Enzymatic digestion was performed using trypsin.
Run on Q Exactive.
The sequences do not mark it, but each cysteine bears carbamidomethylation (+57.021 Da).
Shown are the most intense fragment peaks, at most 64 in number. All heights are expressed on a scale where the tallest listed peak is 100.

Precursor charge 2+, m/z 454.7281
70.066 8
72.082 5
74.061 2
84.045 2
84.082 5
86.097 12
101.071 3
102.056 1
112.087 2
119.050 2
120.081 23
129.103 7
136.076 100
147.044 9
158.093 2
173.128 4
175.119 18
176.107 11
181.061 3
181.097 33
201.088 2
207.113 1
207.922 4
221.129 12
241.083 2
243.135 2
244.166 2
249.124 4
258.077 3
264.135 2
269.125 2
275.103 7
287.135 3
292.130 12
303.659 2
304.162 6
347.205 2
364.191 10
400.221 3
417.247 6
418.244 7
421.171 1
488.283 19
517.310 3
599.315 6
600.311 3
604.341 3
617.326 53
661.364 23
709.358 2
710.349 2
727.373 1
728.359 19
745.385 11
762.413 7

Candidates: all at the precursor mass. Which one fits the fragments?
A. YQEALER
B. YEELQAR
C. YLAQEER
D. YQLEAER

It is A, YQEALER. Number of matched b and y ions: 8 for A, 2 for B, 3 for C and 5 for D.

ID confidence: near certain, 99%
Ions assigned: 84.045 -> imm E-H2O | 86.097 -> imm L/I | 101.071 -> imm Q | 102.056 -> imm E | 112.087 -> imm R-NH3 | 136.076 -> imm Y | 158.093 -> y1-NH3+ | 175.119 -> y1+ | 201.088 -> EA internal | 243.135 -> LE internal | 264.135 -> a2+ | 275.103 -> b2-NH3+ | 287.135 -> y2-NH3+ | 292.130 -> b2+ | 304.162 -> y2+ | 364.191 -> y6-H2O++ | 400.221 -> y3-NH3+ | 417.247 -> y3+ | 421.171 -> b3+ | 488.283 -> y4+ | 599.315 -> y5-H2O+ | 617.326 -> y5+ | 727.373 -> y6-H2O+ | 728.359 -> y6-NH3+ | 745.385 -> y6+